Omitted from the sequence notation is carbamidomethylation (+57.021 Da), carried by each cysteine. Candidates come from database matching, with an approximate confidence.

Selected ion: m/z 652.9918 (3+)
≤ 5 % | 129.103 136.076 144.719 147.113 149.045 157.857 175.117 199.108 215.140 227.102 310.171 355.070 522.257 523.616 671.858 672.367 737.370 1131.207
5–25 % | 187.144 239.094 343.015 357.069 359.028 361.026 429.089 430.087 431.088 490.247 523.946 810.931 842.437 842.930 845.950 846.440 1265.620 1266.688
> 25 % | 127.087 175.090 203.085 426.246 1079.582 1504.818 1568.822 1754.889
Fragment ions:
m/z 175.117: y1+
m/z 490.247: y4+
m/z 671.858: y11++
m/z 1568.822: y13+
m/z 842.437: y14++
m/z 1754.889: y15+
m/z 203.085: b2+
m/z 426.246: y4-CH4SO+
m/z 1504.818: y13-CH4SO+
m/z 175.090: a2+
Suggested sequence: AMADPEVQQILRDPAM[+15.9949]R - probable, 90%
Chemical formula: C81H137N25O27S2
Theoretical neutral mass: 1955.9557 Da
Matched intensity: 54%
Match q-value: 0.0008

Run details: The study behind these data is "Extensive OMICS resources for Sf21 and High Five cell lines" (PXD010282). Species listed for the study: Spodoptera frugiperda and Trichoplusia ni. Conditions of this sample: strain: High Five; material: cells; extract: tryptic peptides, high pH reversed-phase prefractionated; method: MaxQuant Andromeda peak list, HCD FTMS. Enzyme used for proteolysis: trypsin. Where isotope peaks gave a fragment's charge, it was converted to its singly charged m/z.